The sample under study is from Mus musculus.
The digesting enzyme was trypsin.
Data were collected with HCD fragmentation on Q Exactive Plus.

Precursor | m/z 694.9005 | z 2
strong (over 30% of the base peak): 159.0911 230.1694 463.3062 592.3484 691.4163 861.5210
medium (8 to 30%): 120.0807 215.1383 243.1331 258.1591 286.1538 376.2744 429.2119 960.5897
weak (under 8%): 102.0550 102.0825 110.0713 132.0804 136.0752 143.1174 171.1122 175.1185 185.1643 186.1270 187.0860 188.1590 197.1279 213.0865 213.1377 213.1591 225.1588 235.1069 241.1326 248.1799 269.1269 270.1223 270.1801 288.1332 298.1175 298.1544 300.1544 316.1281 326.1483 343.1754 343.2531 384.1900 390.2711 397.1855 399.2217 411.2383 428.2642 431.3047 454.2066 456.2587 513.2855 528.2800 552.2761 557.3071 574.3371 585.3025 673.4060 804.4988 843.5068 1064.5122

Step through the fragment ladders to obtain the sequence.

The uncharged mass of the precursor at m/z 694.9005 (2+) is 1387.786 Da.

With water plus a proton (19.018) as the starting point, the y ladder from the C-terminus reads:
y1 376.2744: +357.2566 = K(+229.16)
y2 463.3062: +87.0318 = S
y3 592.3484: +129.0422 = E
y4 691.4163: +99.0679 = V
y5 804.4988: +113.0825 = L/I
y6 861.5210: +57.0222 = G
y7 960.5897: +99.0687 = V
Between the last y ion and the whole peptide (MH+): 428.20 = a gap, not read here

The b-ion series, read from the N-terminus, with a start of 1.007 (one proton):
b2 243.1331: +242.1258 = a gap that fits E + L/I (order open)
b3 429.2119: +186.0788 = W
b4 528.2800: +99.0681 = V
b5 585.3025: +57.0225 = G

These steps get as far as <gap 242.1258>WVGLVESK(+229.16), leaving the gaps open. L is written for L/I.

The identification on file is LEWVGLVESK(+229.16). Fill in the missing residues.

Gap 242.1258 -> LE (242.127)
Calculated mass 1387.791 Da; observed 1387.786 Da.

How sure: very high, 99%
Ions assigned: 376.2744 [y1], 463.3062 [y2], 592.3484 [y3], 691.4163 [y4], 804.4988 [y5], 861.5210 [y6], 960.5897 [y7], 243.1331 [b2], 429.2119 [b3], 528.2800 [b4], 585.3025 [b5], 574.3371 [y3-H2O], 673.4060 [y4-H2O], 843.5068 [y6-H2O], 215.1383 [a2], 557.3071 [a5], 143.1174 [int. GL-CO], 171.1122 [int. GL], 185.1643 [int. LV-CO], 213.1591 [int. LV], 258.1591 [int. WV-CO], 270.1801 [int. VGL], 286.1538 [int. WV], 288.1332 [int. EW-CO], 298.1175 [int. EW-H2O], 316.1281 [int. EW], 343.1754 [int. WVG], 399.2217 [int. GLVE], 456.2587 [int. WVGL], 102.0550 [immonium E], 159.0911 [immonium W], 230.1694 [intact tag]